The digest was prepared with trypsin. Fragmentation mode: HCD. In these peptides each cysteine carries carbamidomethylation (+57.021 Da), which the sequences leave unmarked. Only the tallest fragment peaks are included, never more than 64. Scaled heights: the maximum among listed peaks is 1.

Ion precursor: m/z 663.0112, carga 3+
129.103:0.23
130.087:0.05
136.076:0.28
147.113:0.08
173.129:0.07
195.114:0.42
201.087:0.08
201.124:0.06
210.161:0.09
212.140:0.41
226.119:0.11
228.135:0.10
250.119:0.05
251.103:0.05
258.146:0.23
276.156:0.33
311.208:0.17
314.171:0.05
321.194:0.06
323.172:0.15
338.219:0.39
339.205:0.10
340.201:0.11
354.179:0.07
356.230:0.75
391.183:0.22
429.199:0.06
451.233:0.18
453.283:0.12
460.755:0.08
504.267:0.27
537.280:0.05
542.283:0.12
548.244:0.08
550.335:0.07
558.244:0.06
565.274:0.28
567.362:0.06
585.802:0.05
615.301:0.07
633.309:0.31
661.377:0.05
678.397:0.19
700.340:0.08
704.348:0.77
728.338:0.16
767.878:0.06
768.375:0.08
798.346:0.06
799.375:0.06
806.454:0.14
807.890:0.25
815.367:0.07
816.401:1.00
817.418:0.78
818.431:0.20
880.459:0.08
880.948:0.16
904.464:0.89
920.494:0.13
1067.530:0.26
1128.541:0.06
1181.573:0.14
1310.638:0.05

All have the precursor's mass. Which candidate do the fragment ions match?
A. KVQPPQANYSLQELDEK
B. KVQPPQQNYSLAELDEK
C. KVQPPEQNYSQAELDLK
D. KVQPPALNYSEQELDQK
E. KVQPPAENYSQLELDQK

Choice B (KVQPPQQNYSLAELDEK).

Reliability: very high, 99%
Matched peaks:
129.103 y1-H2O
130.087 y1-NH3
136.076 Y immonium
147.113 y1
173.129 internal SL-CO
195.114 internal PP
201.087 internal AE
201.124 internal SL
210.161 b2-H2O
226.119 internal QP
228.135 internal VQ
251.103 internal YS
258.146 y2-H2O
276.156 y2
314.171 internal LAE
323.172 internal QPP
338.219 b3-H2O
339.205 b3-NH3
354.179 internal PQQ
356.230 b3
391.183 y3
429.199 internal AELD
451.233 internal QPPQ
453.283 b4
460.755 b8^2+
504.267 y4
542.283 b9^2+
550.335 b5
565.274 internal PPQQN
585.802 b10^2+
615.301 y5-H2O
633.309 y5
678.397 b6
704.348 y6
728.338 internal PPQQNY
767.878 y13^2+
768.375 y13^2+ isotope
806.454 b7
807.890 y14-NH3^2+
816.401 y14^2+
904.464 y8
920.494 b8
1067.530 y9
1181.573 y10